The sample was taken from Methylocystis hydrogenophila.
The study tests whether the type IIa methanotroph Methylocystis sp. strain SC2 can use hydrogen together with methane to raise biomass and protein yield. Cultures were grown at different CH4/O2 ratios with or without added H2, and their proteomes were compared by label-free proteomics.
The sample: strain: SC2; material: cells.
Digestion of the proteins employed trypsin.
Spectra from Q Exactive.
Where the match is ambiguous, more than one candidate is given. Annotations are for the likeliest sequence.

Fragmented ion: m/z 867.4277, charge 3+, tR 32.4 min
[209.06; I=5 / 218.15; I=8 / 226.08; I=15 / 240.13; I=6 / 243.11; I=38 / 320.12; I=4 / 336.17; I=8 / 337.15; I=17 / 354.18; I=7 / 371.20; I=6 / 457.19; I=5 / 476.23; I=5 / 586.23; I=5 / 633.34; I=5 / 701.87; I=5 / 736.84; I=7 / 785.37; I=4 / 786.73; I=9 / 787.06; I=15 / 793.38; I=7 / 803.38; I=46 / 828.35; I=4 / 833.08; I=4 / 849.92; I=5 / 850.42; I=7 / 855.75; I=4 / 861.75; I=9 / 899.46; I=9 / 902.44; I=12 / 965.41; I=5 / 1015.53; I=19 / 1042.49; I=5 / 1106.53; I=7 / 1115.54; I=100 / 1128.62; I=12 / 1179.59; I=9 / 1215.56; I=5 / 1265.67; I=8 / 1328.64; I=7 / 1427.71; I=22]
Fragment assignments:
218.15 → y2
476.23 → y4
803.38 → y7
902.44 → y8
1015.53 → y9
1128.62 → y10
1265.67 → y11
633.34 → y11^2+
701.87 → y12^2+
1115.54 → y19^2+
1179.59 → y20^2+
786.73 → y20^3+
243.11 → b2
371.20 → b3
736.84 → b12^2+
793.38 → b13^2+
849.92 → b14^2+
899.46 → b15^2+
785.37 → y7-H2O
1106.53 → y19-H2O^2+
226.08 → b2-NH3
354.18 → b3-NH3
861.75 → precursor-NH3^3+
457.19 → int PETE
586.23 → int PTEEE
787.06 → y20^3+ 13C
850.42 → b14^2+ 13C
Sequences that fit:
1. NQKPETEYHAHHILVPTEEEAK	highly likely, 90%
Molecular formula: C114H174N32O38 | Calculated mass: 2599.2667 Da | Error: -2.1 ppm | Backbone bonds with an ion: 10 of 21 | Order not fixed by the main ion series: N1-Q2, P4-A10, P16-E18, A21-K22